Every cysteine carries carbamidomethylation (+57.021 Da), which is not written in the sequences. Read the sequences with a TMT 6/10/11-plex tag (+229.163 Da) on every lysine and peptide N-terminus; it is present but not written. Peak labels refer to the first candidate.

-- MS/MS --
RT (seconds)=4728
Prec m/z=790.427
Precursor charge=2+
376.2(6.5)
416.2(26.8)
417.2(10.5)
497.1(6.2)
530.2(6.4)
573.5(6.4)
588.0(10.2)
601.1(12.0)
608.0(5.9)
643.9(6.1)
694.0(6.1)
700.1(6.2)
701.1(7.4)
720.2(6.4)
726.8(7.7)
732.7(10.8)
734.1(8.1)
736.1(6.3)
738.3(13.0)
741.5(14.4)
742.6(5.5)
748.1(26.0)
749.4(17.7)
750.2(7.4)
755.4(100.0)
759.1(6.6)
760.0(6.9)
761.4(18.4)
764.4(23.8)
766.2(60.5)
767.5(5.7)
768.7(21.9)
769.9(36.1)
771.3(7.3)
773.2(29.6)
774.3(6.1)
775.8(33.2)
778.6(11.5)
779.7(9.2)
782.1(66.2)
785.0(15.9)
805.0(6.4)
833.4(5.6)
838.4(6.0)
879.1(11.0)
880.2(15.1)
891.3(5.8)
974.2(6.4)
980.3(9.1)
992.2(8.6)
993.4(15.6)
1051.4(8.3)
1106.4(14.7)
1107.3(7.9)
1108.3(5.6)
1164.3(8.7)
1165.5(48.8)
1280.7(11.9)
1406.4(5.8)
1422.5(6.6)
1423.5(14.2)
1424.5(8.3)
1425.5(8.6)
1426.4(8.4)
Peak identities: b2 = 416.2; b2 M+1 = 417.2; b3 = 530.2; y5 = 588.0; b4 = 601.1; y6 = 701.1; a5 = 720.2; b5 = 748.1; precursor-NH3^2+ = 782.1; b6 = 879.1; b7-H2O = 974.2; b7 = 992.2; y10 = 1164.3
Sequences that fit:
#1 ADNAFMLLTQAR, probability 98%
PTMs: only the fixed ones
Calculated mass: 1578.8391 Da
Explained intensity: 22%
Cleavages seen: 6 of 11
Precursor neutral mass: 1578.839 Da
Residues whose order the peaks leave open: A1-D2, L8-R12

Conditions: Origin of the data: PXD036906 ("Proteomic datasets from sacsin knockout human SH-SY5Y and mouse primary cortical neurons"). The material is from Mus musculus. Enzyme: trypsin. Fragmentation technique: CID. Expect fragment mass errors of up to 0.5 m/z.